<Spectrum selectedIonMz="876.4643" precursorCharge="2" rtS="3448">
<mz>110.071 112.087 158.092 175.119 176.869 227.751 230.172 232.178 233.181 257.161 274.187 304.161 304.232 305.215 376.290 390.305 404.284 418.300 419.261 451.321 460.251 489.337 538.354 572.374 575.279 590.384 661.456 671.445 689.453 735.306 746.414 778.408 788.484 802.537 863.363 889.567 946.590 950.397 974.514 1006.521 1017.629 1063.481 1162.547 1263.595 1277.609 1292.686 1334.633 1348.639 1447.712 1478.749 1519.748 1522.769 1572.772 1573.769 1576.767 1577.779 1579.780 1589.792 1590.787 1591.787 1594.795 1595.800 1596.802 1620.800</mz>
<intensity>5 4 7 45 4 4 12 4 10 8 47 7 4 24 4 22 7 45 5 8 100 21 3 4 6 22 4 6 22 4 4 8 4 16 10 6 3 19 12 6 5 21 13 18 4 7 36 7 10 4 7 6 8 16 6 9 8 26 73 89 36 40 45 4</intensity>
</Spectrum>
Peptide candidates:
1) [TMTpro]-LATVLSGAC[Carbamidomethyl]DGEVR (0.99)
Modifications: a TMTpro tag on the N-terminus and carbamidomethylation on C9; Chemical formula: C67[13C]7H127N19[15N]2O25S; Calculated monoisotopic mass: 1750.9208 Da; Precursor error: -3.9 ppm; Matched intensity: 52%; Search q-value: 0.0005; From protein: DDB1- and CUL4-associated factor 13 (DCAF13, Q9NV06); Residues whose order the peaks leave open: G11-E12
Explained peaks:
112.087 imm(R-NH3)
158.092 y1-NH3
175.119 y1
257.161 y2-NH3
274.187 y2
305.215 tag ion
390.305 a1
418.300 b1
460.251 y4
489.337 b2
572.374 b3-H2O
575.279 y5
590.384 b3
661.456 a4
671.445 b4-H2O
689.453 b4
735.306 y6
802.537 b5
863.363 y8
889.567 b6
946.590 b7
950.397 y9
1017.629 b8
1063.481 y10
1162.547 y11
1263.595 y12
1292.686 b10
1334.633 y13
1478.749 b12

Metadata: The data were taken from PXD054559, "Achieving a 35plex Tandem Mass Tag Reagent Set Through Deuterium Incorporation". Material from Homo sapiens was analysed. Conditions of this sample: material: cells. The sample was digested using trypsin. Note that fragmentation was by HCD.